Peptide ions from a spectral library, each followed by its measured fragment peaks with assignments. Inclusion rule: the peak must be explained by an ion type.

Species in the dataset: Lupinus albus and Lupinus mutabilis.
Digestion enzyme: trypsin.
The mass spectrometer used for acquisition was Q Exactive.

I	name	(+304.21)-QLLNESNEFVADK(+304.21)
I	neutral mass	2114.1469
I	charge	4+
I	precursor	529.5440
Peak m/z  rel_int   Ion
-----------------------------
305.212   15.0      whole tag
405.275   6.1       a1
433.268   100.0     b1
451.316   59.5      y1
518.360   12.1      a2
546.354   80.6      b2
566.344   50.1      y2
637.381   71.9      y3
659.436   34.7      b3
736.449   20.7      y4
773.480   15.3      b4
883.523   8.7       y5
902.522   12.8      b5
971.543   6.5       b6-H2O
989.552   11.7      b6
1103.596  7.1       b7
1232.641  13.7      b8
Estimated confidence: secure, 99%

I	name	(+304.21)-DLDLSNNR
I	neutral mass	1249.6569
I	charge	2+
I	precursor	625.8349
Peak m/z  rel_int   Ion
-----------------------------
175.122   51.9      y1
305.212   83.9      whole tag
420.239   100.0     b1
490.239   69.9      y4
533.323   38.7      b2
603.324   99.9      y5
616.826   36.9      parent-H2O(2+)
648.350   71.4      b3
718.346   45.7      y6
831.432   63.9      y7
Estimated confidence: secure, 99%

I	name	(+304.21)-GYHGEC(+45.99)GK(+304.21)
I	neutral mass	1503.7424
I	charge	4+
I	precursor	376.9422
Peak m/z  rel_int   Ion
-----------------------------
136.078   9.5       Imm-Y
331.682   69.5      b3(2+)
360.196   79.9      b4(2+)
362.234   48.6      b1
424.714   100.0     b5(2+)
451.318   28.9      y1
497.301   43.8      a2
499.211   20.4      b6(2+)
525.297   84.7      b2
527.724   20.5      b7(2+)
634.360   10.5      a3
662.355   13.4      b3
Estimated confidence: secure, 99%